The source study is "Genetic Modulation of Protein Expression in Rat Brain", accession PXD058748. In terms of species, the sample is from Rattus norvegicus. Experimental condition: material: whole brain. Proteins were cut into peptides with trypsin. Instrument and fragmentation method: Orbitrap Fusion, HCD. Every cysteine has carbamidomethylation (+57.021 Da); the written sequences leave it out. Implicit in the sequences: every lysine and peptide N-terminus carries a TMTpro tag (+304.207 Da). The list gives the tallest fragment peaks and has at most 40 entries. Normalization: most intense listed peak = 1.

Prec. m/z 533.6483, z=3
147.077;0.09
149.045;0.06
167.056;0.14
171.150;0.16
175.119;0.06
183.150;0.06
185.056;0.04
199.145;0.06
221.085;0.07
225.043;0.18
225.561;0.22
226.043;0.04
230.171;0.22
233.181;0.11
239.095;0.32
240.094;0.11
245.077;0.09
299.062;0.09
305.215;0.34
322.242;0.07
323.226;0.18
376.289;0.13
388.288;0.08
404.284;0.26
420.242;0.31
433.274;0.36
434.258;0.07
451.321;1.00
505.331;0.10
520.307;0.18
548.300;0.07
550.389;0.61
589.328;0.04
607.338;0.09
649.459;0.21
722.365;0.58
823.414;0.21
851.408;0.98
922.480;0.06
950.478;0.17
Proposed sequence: QSSDEVVVK
Match confidence: very strong, 99%
Calculated monoisotopic mass: 1597.9172 Da
Intensity explained: 62%
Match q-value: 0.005
Protein match: Ubiquitin carboxyl-terminal hydrolase 19 (Usp19, M0RDN9)
Protein positions: 60-68
Organism: Rattus norvegicus
Precursor neutral mass: 1597.923 Da
Peak identities:
147.077;0.09 = ?
149.045;0.06 = ?
167.056;0.14 = ?
171.150;0.16 = int(VV-CO)
175.119;0.06 = ?
183.150;0.06 = ?
185.056;0.04 = ?
199.145;0.06 = int(VV)
221.085;0.07 = ?
225.043;0.18 = ?
225.561;0.22 = ?
226.043;0.04 = ?
230.171;0.22 = ?
233.181;0.11 = ?
239.095;0.32 = ?
240.094;0.11 = ?
245.077;0.09 = int(DE)
299.062;0.09 = ?
305.215;0.34 = cleaved tag
322.242;0.07 = ?
323.226;0.18 = ?
376.289;0.13 = ?
388.288;0.08 = ?
404.284;0.26 = ?
420.242;0.31 = ?
433.274;0.36 = b1
434.258;0.07 = ?
451.321;1.00 = y1
505.331;0.10 = ?
520.307;0.18 = b2
548.300;0.07 = ?
550.389;0.61 = y2
589.328;0.04 = b3-H2O
607.338;0.09 = b3
649.459;0.21 = y3
722.365;0.58 = b4
823.414;0.21 = a5
851.408;0.98 = b5
922.480;0.06 = a6
950.478;0.17 = b6